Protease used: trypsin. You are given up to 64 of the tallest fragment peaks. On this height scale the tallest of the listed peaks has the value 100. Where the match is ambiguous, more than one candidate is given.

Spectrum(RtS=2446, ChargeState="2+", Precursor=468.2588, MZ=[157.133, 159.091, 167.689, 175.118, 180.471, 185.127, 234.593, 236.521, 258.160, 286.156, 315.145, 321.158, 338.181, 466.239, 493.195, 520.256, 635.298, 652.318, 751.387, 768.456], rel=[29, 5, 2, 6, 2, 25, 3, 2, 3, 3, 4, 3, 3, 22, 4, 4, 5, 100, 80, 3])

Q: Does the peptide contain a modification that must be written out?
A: No reportable modification.

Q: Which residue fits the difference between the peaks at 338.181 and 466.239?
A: The two peaks differ by 128.058; this matches glutamine (Q), residue mass 128.059.

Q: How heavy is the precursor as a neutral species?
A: By the relation M = (m/z − 1.00728) × 2, M is 934.503 Da.

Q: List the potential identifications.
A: ALVWQYR (confidence 99%)

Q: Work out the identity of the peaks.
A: y4+ = 652.318, y5+ = 751.387, a2+ = 157.133, b2+ = 185.127, y3+ = 466.239, y1+ = 175.118, y4-NH3+ = 635.298, immonium W = 159.091, internal WQ = 315.145, y2-NH3+ = 321.158, y2+ = 338.181, internal VW-CO = 258.160, internal VW = 286.156

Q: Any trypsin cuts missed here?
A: None.

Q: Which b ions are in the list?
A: b2.